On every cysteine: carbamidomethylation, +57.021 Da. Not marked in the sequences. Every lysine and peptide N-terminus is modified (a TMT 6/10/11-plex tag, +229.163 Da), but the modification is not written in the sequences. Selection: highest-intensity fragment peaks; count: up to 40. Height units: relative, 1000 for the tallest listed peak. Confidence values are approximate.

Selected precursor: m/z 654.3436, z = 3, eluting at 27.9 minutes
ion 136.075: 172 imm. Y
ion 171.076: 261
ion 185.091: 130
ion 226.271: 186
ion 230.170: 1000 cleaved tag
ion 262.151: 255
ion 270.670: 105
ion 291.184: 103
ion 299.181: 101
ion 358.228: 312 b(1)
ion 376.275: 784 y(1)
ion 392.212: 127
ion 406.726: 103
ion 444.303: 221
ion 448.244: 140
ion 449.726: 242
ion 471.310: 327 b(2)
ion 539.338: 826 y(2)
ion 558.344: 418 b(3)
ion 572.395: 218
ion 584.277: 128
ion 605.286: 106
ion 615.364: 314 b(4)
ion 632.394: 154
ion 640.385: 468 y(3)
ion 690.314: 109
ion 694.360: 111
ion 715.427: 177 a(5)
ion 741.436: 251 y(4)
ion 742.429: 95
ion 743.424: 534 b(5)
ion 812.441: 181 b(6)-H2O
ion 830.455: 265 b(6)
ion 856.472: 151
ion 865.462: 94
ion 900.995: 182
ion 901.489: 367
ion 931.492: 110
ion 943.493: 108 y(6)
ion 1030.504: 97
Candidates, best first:
- QLSGQSTSSDTTYK, probability 99%
Mods: only the fixed ones | Molecular formula: C77[13C]8H139N19[15N]2O31 | Calculated mass: 1960.0155 Da | Explained intensity: 61% | Cleavages seen: 11 of 13 | Protein: Transcription factor 20 (TCF20, Q9UGU0) | Location: 536-549 | Organism: Homo sapiens | Order not fixed by the main ion series: T7-S8, S9-D10

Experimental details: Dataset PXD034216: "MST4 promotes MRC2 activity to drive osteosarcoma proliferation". The origin of the sample is Homo sapiens. The sample: strain: SaOS-2; material: osteosarcoma cells; tmt mix: MST4 overexpression and empty vector control, three replicates each. The protease here was trypsin. The fragmentation method was HCD, and the measurements were made on Orbitrap Fusion.